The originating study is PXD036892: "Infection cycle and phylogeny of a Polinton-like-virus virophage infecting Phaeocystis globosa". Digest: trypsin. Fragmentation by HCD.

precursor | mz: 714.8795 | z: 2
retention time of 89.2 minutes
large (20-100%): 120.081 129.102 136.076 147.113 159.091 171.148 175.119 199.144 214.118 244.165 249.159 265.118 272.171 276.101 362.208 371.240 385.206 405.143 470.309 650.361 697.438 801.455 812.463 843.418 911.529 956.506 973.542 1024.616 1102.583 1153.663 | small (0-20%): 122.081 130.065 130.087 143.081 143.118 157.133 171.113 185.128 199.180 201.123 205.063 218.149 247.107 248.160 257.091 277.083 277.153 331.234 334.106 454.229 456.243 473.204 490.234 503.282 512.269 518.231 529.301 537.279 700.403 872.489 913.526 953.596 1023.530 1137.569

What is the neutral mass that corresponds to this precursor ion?
1427.744 Da, found by subtracting 1.00728 from the m/z and multiplying the difference by 2.

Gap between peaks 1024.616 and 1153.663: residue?
The interval measures 129.047 and matches glutamate (E), residue mass 129.043.

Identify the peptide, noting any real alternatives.
AGM[Oxidation]ELVENVVVPR
Confidence: 0.99

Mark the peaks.
175.119 [y1] | 272.171 [y2] | 276.101 [b3] | 334.106 [internal GM[Oxidation]E] | 371.240 [y3] | 405.143 [b4] | 454.229 [b5-CH4SO] | 456.243 [internal LVEN] | 470.309 [y4] | 490.234 [a5] | 518.231 [b5] | 812.463 [y7] | 911.529 [y8] | 1024.616 [y9] | 1153.663 [y10]

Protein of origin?
Methyltransferase domain-containing protein (PANT1444_LOCUS14950, A0A6T7SUS1, Phaeocystis antarctica), residues 202 to 214.

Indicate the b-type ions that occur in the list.
b3, b4 and b5.

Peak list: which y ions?
y1, y2, y3, y4, y7, y8, y9 and y10.

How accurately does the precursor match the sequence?
Theory gives m/z 714.8794; the error is then +0.1 ppm.